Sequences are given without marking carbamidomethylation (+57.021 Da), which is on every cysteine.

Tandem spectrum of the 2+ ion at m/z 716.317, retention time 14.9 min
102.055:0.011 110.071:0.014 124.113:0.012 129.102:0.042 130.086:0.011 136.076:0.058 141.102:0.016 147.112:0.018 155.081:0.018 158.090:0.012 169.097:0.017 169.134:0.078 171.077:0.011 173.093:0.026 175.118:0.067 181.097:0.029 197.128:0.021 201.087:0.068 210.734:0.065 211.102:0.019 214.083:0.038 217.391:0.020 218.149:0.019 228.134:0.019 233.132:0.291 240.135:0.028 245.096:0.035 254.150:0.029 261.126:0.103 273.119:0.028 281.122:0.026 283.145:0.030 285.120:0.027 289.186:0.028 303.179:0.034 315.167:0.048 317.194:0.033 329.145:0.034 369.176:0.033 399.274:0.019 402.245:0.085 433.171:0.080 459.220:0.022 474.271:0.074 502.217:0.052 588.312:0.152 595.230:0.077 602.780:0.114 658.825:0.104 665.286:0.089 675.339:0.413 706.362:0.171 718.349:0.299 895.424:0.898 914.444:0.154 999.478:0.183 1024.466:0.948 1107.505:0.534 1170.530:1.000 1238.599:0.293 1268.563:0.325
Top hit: YPM(ox)EGYSADVAGR
P(correct): 99%
Modified residues: oxidation on M3
Monoisotopic mass: 1430.6136 Da
Share of listed intensity explained: 52%
Bond coverage: 9 of 12
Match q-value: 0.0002
Protein match: Squalene monooxygenase (CHLRE_17g734644v5, A0A2K3CR99)
Organism: Chlamydomonas reinhardtii
Precursor neutral mass: 1430.619 Da
Stretches of unproven order: G5-Y6, A8-D9, A11-G12
Fragment annotation:
175.12: y1
303.18: y3
402.25: y4
588.31: y6
675.34: y7
895.42: y9
1024.47: y10
1268.56: y12
261.13: b2
158.09: y1-NH3
1107.51: y11-CH4SO
233.13: a2
228.13: int(VAG)
245.10: int(PM(ox))
102.06: E immonium
136.08: Y immonium

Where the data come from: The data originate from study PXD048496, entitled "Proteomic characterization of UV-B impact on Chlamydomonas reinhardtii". The sample derives from Chlamydomonas reinhardtii. Recorded for this sample: material: cells, membrane-enriched pellet; treatment: UV-B; time: 16 h; medium: High Salt Medium. The peptides come from proteins digested with trypsin. MS instrument: Q Exactive HF.